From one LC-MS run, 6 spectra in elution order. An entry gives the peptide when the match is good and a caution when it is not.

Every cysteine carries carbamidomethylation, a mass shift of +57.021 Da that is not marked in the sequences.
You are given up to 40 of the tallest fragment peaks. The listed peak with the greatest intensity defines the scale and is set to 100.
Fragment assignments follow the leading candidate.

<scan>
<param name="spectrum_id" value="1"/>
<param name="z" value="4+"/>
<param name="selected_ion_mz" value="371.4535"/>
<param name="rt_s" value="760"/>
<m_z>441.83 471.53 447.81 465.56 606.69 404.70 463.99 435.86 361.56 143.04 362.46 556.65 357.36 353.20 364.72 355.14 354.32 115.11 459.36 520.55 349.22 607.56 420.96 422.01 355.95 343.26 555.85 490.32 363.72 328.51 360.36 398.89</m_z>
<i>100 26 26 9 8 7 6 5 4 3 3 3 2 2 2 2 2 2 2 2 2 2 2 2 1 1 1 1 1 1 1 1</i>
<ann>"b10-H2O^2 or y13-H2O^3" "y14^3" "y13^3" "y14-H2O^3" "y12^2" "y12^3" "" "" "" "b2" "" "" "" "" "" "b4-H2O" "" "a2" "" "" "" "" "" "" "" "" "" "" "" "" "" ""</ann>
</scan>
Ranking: {"AAETAAKGSIEHGLK": "favoured, 65%"}

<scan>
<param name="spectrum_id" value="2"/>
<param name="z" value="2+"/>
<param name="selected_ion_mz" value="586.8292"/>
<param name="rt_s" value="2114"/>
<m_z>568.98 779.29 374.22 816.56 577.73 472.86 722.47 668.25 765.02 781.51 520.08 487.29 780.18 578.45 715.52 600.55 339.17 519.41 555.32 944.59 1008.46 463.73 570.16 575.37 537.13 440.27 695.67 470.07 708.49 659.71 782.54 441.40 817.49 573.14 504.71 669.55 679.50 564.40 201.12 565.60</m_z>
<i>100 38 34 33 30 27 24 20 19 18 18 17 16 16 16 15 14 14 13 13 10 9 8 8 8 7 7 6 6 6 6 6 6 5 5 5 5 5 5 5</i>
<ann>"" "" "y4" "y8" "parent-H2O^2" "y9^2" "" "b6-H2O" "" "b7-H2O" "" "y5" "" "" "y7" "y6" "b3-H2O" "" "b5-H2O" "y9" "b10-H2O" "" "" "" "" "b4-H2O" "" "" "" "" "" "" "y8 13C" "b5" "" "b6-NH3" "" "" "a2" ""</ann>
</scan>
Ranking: {"EVQTDLIGGIK": "secure, 99%"}
Mods: none | Share of listed intensity explained: 46% | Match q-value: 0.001 | Protein: ATP synthase subunit delta (atpH, P37811) | Order taken from the database: E1-V2, G8-K11

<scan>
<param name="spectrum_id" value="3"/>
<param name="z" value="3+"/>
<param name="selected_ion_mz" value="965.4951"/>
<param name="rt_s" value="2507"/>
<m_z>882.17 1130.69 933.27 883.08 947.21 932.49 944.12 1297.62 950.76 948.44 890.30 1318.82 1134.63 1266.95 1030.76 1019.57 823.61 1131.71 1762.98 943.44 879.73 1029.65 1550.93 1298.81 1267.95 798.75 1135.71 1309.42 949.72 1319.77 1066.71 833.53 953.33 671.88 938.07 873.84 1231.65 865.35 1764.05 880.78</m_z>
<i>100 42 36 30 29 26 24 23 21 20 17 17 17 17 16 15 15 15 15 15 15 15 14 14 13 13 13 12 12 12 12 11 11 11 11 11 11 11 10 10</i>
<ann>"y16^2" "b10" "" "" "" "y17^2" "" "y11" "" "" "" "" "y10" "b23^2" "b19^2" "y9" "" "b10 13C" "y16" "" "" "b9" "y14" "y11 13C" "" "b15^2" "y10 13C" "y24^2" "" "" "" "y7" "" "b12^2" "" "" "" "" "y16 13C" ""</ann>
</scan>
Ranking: {"M[+15.9949]KTVKVNIVTPDGPVYDADIEMVSVR via the M+2 peak": "favoured, 75%", "M[+15.9949]KTVKVN[+0.9840]IVTPDGPVYDADIEMVSVR via the M+1 peak": "outside chance, 15%"}
Either deamidation, or the instrument picked a heavier isotope.
Protein: ATP synthase epsilon chain (atpC, P37812)

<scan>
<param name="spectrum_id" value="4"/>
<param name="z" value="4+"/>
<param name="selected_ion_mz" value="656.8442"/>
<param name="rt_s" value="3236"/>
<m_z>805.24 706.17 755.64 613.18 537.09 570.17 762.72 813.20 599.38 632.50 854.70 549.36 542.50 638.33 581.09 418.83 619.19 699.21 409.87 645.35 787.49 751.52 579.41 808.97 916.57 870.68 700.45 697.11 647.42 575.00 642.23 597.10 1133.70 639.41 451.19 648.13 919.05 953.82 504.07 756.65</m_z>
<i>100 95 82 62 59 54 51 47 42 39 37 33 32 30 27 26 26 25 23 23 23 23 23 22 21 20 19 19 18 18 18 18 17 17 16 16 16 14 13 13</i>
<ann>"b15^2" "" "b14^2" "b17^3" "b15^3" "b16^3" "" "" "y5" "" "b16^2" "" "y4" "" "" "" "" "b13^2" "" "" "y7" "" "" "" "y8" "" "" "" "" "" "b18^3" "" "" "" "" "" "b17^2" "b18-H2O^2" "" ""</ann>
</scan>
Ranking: {"DPAKLSWGKQGVEIVVESTGFFTK via the M+1 peak": "probable, 85%", "DPAKLSWGKQ[+0.9840]GVEIVVESTGFFTK": "outside chance, 5%"}
Either deamidation, or the instrument picked a heavier isotope.
Mods: none | Share of listed intensity explained: 46% | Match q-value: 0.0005 | Protein: Glyceraldehyde-3-phosphate dehydrogenase 1 (gapA, P09124) | Order taken from the database: D1-E13, F21-K24

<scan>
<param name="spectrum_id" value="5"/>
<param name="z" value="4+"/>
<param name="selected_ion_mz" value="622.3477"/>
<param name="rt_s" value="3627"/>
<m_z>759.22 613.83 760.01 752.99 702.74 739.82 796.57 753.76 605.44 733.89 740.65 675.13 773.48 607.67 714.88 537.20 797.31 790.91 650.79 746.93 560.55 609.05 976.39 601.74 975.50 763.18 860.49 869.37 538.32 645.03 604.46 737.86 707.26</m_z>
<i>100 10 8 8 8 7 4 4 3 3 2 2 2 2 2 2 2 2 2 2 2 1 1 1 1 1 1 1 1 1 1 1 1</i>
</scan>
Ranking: {"VIGPGLAREIAKIWLTTEFTGGR via the M+1 peak": "uncertain, 60%"}

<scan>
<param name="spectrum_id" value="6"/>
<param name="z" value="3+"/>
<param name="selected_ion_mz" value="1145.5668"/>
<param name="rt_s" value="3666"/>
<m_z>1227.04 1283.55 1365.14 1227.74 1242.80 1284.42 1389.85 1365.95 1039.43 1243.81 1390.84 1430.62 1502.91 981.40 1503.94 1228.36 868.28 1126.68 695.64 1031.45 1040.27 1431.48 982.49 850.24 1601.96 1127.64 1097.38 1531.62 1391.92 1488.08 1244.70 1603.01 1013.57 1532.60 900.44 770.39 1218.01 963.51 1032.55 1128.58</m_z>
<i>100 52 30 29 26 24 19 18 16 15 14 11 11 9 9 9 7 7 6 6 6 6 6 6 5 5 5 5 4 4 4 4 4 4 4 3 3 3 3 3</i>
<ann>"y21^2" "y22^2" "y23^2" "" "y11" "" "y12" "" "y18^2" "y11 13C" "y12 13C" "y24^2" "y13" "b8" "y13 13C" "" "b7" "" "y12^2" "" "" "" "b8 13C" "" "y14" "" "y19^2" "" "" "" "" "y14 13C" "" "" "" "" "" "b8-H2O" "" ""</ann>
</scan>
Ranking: {"IEESDMYLYPDLN[+0.9840]TFVIFPWTAEKGKVAR via the M+1 peak": "probable, 85%"}
Mods: deamidation on N13 | Share of listed intensity explained: 69% | Protein: Glutamine synthetase (glnA, P12425) | Order taken from the database: I1-D5, Y9-P10, L12-F15, P19-R29

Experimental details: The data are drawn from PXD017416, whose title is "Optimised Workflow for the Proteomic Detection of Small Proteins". Sample species: Bacillus subtilis subsp. subtilis str. 168. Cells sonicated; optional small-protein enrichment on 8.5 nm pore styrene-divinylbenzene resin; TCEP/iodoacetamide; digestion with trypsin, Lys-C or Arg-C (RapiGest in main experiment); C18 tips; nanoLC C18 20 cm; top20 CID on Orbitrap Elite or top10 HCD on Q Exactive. Experimental condition: strain: 168 trp+; material: cells (intracellular proteins); extract: Arg-C digest; method: LTQ Orbitrap Elite, CID. The proteins underwent trypsin digestion. Peptides were fragmented with CID. Fragment m/z values are accurate only to about 0.5.